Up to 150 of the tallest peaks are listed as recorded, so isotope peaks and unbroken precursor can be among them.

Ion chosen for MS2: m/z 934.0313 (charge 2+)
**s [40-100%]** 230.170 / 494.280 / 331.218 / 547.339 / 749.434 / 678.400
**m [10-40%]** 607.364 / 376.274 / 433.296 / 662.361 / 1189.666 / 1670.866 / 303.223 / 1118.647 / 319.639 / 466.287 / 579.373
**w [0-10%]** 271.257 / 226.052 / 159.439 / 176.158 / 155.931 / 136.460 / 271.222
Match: (tmt)-TYLAALETLDNGK(tmt)
Conf.: 99%
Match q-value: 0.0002 | Observed mass: 1866.048 Da | Order not fixed by the main ion series: L6-L9
Ions assigned: 230.170 whole tag, 303.223 a1, 331.218 b1, 376.274 y1, 433.296 y2, 466.287 a2, 494.280 b2, 547.339 y3, 579.373 a3, 607.364 b3, 662.361 y4, 678.400 b4, 749.434 b5, 1189.666 y9

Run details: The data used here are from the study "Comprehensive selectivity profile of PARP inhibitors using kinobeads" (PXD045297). Biological source: Homo sapiens. Recorded for this sample: material: lysate mix of HEK293, K-562, HepG2 cells and placenta; method: kinobeads pull-down, TMT labelled. The peptides come from proteins digested with trypsin.